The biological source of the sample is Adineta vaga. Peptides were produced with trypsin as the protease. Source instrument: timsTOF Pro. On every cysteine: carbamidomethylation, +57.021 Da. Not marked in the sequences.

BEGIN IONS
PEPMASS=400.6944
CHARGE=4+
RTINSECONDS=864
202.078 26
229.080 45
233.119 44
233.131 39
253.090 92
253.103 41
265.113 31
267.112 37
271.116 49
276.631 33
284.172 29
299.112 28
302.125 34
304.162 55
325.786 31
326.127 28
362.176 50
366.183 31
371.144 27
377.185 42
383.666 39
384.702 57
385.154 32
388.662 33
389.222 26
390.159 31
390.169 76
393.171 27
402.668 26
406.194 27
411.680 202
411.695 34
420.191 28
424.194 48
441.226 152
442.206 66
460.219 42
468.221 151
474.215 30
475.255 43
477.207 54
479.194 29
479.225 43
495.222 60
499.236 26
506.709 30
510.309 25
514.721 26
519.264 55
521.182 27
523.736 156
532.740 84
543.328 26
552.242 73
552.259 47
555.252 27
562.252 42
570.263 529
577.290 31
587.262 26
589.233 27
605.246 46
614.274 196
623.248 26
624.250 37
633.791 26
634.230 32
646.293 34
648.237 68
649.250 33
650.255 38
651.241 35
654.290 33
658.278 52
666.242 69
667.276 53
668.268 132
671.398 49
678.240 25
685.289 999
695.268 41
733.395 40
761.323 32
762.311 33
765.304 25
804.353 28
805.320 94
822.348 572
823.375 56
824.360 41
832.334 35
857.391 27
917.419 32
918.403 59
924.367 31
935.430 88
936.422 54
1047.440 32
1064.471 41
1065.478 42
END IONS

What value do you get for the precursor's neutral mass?
First m/z − 1.00728, then × 4: 1598.748 Da.

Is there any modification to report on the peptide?
None to report.

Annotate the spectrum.
685.29 [y5+] | 822.35 [y6+] | 570.26 [y4+] | 411.68 [y6++] | 614.27 [y9++] | 523.74 [y8-H2O++] | 441.23 [y3+] | 468.22 [y7++] | 668.27 [y5-NH3+] | 805.32 [y6-NH3+] | 935.43 [y7+] | 532.74 [y8++] | 390.17 [internal PYE] | 442.21 [y10+++] | 495.22 [internal EIHD] | 918.40 [y7-NH3+] | 304.16 [y2+] | 519.26 [b4-NH3+] | 667.28 [y5-H2O+] | 424.19 [y3-NH3+] | 552.26 [y4-H2O+] | 1065.48 [y8+ isotope] | 1064.47 [y8+] | 654.29 [y10-NH3++] | 276.63 [y4-H2O++] | 917.42 [y7-H2O+] | 1047.44 [y8-NH3+] | 406.19 [internal YEI] | 402.67 [y6-H2O++]

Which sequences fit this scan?
FKPYEIHDEHER - secure

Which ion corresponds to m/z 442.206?
You are looking at y10+++ at m/z 442.206, which corresponds to the last 10 residues (PYEIHDEHER), charge 3+.